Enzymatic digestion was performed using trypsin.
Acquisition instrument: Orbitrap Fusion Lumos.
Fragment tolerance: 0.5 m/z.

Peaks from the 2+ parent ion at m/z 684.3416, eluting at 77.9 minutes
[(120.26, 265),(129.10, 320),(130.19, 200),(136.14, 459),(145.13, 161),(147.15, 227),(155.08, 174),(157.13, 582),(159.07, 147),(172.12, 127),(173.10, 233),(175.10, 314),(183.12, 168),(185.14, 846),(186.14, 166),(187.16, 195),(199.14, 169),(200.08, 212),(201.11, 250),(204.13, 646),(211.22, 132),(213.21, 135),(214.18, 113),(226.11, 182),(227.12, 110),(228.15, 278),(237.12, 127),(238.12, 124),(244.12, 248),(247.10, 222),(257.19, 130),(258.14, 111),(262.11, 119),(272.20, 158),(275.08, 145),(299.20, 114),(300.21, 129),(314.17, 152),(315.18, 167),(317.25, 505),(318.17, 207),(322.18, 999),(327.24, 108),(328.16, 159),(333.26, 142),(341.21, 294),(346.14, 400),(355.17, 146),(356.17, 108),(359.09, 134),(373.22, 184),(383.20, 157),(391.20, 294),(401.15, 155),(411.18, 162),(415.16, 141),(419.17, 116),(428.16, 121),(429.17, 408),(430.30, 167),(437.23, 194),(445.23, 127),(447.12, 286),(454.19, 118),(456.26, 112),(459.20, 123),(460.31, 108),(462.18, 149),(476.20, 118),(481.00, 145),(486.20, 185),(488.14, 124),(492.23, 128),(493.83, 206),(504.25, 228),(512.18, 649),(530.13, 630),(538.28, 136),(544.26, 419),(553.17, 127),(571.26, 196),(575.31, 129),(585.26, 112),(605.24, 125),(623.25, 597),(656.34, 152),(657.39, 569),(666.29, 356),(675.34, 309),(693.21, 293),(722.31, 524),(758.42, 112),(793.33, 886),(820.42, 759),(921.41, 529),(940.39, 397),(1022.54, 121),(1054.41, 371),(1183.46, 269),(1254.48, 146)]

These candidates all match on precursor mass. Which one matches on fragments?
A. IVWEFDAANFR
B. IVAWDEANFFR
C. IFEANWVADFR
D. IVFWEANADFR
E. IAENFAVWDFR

E
Counting the matched b and y ions gives 6 for A, 6 for B, 7 for C, 8 for D and 14 for E.

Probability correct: 0.99
Peaks accounted for: 322.18 -> y2, 793.33 -> y6, 185.14 -> b2, 623.25 -> y4, 157.13 -> a2, 722.31 -> y5, 940.39 -> y7, 1054.41 -> y8, 175.10 -> y1, 675.34 -> p-H2O^2, 1183.46 -> y9, 437.23 -> y3, 411.18 -> b4-NH3, 314.17 -> b3, 159.07 -> immonium W, 1254.48 -> y10, 575.31 -> b5, 605.24 -> y4-H2O, 428.16 -> b4, 419.17 -> y3-H2O